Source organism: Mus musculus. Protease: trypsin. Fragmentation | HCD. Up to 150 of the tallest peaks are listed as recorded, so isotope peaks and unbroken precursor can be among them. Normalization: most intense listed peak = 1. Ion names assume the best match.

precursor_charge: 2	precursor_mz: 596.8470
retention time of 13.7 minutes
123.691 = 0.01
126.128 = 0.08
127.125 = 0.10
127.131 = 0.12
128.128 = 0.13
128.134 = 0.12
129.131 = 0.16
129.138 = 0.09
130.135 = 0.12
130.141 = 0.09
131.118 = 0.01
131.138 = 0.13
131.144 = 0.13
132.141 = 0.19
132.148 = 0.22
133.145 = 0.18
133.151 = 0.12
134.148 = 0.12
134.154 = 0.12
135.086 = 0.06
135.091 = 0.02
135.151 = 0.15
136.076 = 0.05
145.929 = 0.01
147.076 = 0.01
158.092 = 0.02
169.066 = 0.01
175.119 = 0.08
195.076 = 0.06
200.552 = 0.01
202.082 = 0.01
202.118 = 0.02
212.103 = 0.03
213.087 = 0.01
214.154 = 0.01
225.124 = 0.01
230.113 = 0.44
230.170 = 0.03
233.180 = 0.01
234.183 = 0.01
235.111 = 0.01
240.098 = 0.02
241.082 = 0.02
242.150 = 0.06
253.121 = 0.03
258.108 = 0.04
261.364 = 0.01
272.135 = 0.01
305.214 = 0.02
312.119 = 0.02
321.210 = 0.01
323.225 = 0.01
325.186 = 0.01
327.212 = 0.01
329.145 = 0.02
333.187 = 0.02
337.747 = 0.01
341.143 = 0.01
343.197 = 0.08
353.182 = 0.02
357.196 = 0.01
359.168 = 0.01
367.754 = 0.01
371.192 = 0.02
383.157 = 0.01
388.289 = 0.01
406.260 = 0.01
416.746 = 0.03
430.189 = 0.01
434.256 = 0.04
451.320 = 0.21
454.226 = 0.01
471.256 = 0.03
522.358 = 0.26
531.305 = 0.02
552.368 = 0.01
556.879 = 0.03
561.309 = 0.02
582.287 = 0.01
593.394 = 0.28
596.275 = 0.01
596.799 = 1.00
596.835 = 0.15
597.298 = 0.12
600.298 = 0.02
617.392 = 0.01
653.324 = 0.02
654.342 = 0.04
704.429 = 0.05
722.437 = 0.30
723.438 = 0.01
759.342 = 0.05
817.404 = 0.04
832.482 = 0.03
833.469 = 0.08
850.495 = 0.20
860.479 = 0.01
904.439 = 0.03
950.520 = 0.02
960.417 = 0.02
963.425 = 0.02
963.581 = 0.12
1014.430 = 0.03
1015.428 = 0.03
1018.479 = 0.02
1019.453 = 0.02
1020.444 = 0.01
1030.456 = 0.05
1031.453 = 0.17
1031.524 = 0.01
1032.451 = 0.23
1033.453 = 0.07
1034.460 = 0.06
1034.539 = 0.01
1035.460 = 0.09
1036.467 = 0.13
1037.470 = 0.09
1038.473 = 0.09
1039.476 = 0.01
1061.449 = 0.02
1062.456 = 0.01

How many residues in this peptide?
8 residues.

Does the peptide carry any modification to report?
Modified: yes (a TMTpro tag on K8).

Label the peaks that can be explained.
451.320 is y1+ +K[TMTpro] | 522.358 is y2+ +A | 593.394 is y3+ +A | 722.437 is y4+ +E | 850.495 is y5+ +Q | 963.581 is y6+ +I | 230.113 is b2+ +TQ | 343.197 is b3+ +I | 471.256 is b4+ +Q | 600.298 is b5+ +E | 704.429 is y4-H2O+ | 832.482 is y5-H2O+ | 833.469 is y5-NH3+ | 416.746 is y5-H2O++ | 212.103 is b2-H2O+ | 213.087 is b2-NH3+ | 325.186 is b3-H2O+ | 454.226 is b4-NH3+ | 582.287 is b5-H2O+ | 653.324 is b6-H2O+ | 202.118 is a2+ | 214.154 is QI-CO internal | 240.098 is QE-H2O internal | 242.150 is QI internal | 258.108 is QE internal | 329.145 is QEA internal | 353.182 is IQE-H2O internal | 371.192 is IQE internal | 305.214 is tag ion | 126.128 is reporter ion | 127.125 is reporter ion | 127.131 is reporter ion | 128.128 is reporter ion | 128.134 is reporter ion | 129.131 is reporter ion | 129.138 is reporter ion | 130.135 is reporter ion | 130.141 is reporter ion | 131.138 is reporter ion | 131.144 is reporter ion | 132.141 is reporter ion | 132.148 is reporter ion | 133.145 is reporter ion | 133.151 is reporter ion | 134.148 is reporter ion | 134.154 is reporter ion | 135.151 is reporter ion | 723.438 is y4+ isotope

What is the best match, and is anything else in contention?
TQIQEAAK[TMTpro] [99%]